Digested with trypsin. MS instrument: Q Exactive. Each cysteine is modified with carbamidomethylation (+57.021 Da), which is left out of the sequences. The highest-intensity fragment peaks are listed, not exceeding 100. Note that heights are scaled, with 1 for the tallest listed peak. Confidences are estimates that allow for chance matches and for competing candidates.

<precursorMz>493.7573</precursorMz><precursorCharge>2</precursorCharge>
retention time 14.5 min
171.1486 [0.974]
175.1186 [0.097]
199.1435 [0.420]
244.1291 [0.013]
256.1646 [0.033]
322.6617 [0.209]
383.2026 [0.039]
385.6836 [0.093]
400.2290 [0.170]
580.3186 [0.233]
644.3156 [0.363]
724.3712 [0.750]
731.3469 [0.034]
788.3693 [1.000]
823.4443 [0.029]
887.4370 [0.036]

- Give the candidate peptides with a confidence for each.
  VVGSPM[Oxidation]PQR
Confidence in the match: 99%
Also possible: nothing close

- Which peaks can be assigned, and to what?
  {"y1": 175.1186, "y3": 400.2290, "y5": 644.3156, "y5^2+": 322.6617, "y6": 731.3469, "y7": 788.3693, "y8": 887.4370, "b2": 199.1435, "b3": 256.1646, "y3-NH3": 383.2026, "y5-CH4SO": 580.3186, "y7-CH4SO": 724.3712, "y7-H2O^2+": 385.6836, "y8-CH4SO": 823.4443, "a2": 171.1486, "internal-VGS": 244.1291}